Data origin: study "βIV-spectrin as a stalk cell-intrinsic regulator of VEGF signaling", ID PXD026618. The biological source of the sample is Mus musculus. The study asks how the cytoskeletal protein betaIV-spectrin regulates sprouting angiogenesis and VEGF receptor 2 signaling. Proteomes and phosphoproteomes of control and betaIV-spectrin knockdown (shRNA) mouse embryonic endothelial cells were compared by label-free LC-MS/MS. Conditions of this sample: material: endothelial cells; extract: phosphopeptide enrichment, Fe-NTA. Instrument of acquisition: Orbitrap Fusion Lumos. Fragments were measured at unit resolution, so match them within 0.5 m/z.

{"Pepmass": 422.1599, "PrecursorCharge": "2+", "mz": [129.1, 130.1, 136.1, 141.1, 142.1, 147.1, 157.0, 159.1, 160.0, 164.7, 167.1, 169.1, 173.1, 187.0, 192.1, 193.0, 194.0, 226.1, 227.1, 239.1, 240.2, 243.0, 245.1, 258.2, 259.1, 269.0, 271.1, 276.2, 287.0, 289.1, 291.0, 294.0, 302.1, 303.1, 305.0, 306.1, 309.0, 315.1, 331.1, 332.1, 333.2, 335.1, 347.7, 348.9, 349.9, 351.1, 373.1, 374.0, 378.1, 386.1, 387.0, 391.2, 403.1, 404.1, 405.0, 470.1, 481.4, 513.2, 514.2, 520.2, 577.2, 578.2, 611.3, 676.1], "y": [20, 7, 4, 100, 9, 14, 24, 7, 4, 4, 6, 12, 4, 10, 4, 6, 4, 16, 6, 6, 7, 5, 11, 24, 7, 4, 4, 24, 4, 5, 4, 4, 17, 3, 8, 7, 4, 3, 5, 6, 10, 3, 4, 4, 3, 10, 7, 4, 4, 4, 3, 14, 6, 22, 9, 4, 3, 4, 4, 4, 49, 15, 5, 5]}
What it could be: {"S(ph)VGEDEK": "99%"}
Modified residues: phosphorylation on S1 | Formula: C30H51N8O18P | Calculated mass: 842.3059 Da | Precursor error: -0.8 ppm | Explained intensity: 32% | Bonds covered: 5 of 6 | Protein: SH3 and multiple ankyrin repeat domains protein 3 (Shank3, Q4ACU6) | Location: 781-787 | Taxon: Mus musculus | Neutral mass: 842.305 Da | Order not shown by the fragments: S1-V2
Peaks accounted for:
mz,ion
147.1,y1
276.2,y2
391.2,y3
520.2,y4
577.2,y5
129.1,y1-H2O
258.2,y2-H2O
169.1,b2-H3PO4
226.1,b3-H3PO4
470.1,b5-H3PO4
239.1,a2
578.2,y5 isotope